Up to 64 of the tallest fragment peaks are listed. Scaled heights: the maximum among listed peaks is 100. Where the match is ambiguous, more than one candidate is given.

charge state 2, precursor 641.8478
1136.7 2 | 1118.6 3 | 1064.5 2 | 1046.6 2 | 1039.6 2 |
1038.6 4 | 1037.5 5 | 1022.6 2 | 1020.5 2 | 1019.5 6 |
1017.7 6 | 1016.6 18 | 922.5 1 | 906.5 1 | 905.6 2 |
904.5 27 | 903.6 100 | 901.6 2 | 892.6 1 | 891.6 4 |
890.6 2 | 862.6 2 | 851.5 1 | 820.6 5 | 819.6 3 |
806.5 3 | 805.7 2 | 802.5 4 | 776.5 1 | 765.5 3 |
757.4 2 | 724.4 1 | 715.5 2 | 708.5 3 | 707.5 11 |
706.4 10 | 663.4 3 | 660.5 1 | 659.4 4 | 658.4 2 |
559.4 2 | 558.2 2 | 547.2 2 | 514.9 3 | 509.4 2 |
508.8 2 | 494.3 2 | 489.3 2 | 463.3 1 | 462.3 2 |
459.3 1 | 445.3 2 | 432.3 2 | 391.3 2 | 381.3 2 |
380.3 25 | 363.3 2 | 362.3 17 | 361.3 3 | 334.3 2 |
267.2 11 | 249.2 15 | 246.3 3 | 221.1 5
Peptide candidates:
1. EHLPFGLQDVK (confidence 99%)
Molecular formula: C59H91N15O17
Monoisotopic mass: 1281.6717 Da
Precursor mass error: +7.3 ppm
Explained intensity: 63%
Cleavages seen: 7 of 10
Species: Bdellovibrio bacteriovorus
Peak assignments:
y(2)	246.3
b(2)-H2O	249.2
b(2)	267.2
y(3)	361.3
b(3)-H2O	362.3
b(3)-H2O 13C	363.3
b(3)	380.3
b(3) 13C	381.3
y(4)	489.3
y(6)	659.4
y(6) 13C	660.5
b(6)-H2O	663.4
y(7)	806.5
y(8)	903.6
y(9)	1016.6
y(9) 13C	1017.7
b(9)-H2O	1019.5
b(9)	1037.5
b(9) 13C	1038.6
b(10)-H2O	1118.6

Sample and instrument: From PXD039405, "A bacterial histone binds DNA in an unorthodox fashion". The sample: organism: Bdellovibrio bacteriovorus; material: cells; extract: sucrose gradient top fraction (soluble cytosolic proteins); method: LTQ Orbitrap Velos, CID, 120 min stepped gradient. Digest: trypsin. Fragmented using CID. Low-resolution MS/MS; allow 0.5 m/z on fragment masses.